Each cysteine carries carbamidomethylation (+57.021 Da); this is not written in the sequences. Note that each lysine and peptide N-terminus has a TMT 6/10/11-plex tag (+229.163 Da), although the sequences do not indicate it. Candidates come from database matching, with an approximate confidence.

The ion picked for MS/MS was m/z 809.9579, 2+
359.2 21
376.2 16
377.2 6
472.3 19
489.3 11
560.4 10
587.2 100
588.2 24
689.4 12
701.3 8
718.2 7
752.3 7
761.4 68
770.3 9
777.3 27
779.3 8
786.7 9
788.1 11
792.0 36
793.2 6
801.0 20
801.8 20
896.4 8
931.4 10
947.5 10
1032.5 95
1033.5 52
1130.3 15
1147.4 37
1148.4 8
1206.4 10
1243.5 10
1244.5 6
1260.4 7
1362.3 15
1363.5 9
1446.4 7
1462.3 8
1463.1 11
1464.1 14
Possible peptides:
* EIN[Deamidated]TNQEALK, 0.98
Mods: deamidation on N3 | Precursor mass error: +2.0 ppm | Intensity explained: 63% | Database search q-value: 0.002 | Residues the ladder does not order: N5-Q6
Peak annotations: 359.2: b(1); 376.2: y(1); 472.3: b(2) or y(2)-17; 489.3: y(2); 560.4: y(3); 587.2: b(3); 588.2: b(3) 13C; 689.4: y(4); 801.0: precursor-18^2+; 801.8: precursor-17^2+; 931.4: y(6); 1032.5: y(7); 1033.5: y(7) 13C; 1130.3: b(8); 1147.4: y(8); 1148.4: y(8) 13C; 1243.5: b(9); 1244.5: b(9) 13C; 1260.4: y(9)

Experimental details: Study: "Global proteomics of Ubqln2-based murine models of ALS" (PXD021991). The study covers Homo sapiens and Mus musculus. Urea lysis, reduction/alkylation, methanol-chloroform precipitation, LysC/trypsin digestion, TMT10-plex labelling, basic-pH reversed-phase fractionation (12 fractions), nanoLC C18 with SPS-MS3 on an Orbitrap Fusion. Experimental condition: material: hippocampus; tmt channels: Ubqln2 knockout and wild type littermates mixed; method: TMT10-plex SPS-MS3, Orbitrap Fusion; fraction: 8. The digestion used trypsin. Fragmentation used: CID. Expect fragment mass errors of up to 0.5 m/z.